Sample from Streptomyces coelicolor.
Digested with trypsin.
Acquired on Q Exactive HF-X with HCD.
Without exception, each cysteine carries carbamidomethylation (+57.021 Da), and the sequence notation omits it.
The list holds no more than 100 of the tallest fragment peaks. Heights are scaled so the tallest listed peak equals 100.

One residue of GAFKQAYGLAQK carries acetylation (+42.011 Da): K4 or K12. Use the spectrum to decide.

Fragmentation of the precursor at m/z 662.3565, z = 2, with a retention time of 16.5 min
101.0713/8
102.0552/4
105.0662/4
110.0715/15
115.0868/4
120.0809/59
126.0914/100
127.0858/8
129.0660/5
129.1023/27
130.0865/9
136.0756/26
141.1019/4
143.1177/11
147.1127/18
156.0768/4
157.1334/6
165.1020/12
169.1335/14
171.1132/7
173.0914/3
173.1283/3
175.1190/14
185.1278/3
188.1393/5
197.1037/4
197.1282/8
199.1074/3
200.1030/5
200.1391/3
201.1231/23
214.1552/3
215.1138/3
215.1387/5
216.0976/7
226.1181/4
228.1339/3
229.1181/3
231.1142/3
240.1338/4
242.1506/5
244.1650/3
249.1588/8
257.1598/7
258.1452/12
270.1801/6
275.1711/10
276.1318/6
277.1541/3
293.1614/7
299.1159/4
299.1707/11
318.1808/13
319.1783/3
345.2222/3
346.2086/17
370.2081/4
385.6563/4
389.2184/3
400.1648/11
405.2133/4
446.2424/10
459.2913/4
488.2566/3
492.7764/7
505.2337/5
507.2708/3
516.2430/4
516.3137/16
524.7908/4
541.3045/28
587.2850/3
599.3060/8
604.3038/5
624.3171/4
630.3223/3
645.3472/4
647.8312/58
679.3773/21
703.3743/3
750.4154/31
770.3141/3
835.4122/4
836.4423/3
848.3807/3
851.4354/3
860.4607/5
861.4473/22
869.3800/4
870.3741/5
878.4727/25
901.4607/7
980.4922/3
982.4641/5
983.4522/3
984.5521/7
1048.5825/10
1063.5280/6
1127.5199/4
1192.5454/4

The modification must be on K4, not on K12, to fit y6 at 679.3773, y7 at 750.4154 and y8 at 878.4727. GAFK[+42.0106]QAYGLAQK, with K4 as the site.

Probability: 0.99
Fragment ions: 101.0713 [a2], 120.0809 [F immonium], 126.0914 [K(ac)-17 immonium], 129.0660 [b2], 129.1023 [y1-18], 130.0865 [y1-17], 136.0756 [Y immonium], 143.1177 [K(ac) immonium], 147.1127 [y1], 242.1506 [int. GLA], 257.1598 [y2-18], 258.1452 [y2-17], 275.1711 [y2], 276.1318 [b3], 346.2086 [y3], 370.2081 [int. K[+42.0106]QA], 389.2184 [int. AFK[+42.0106]], 405.2133 [int. AYGL], 446.2424 [b4], 459.2913 [y4], 516.3137 [y5], 524.7908 [y9^2], 679.3773 [y6], 750.4154 [y7], 861.4473 [y8-17], 878.4727 [y8], 1048.5825 [y9]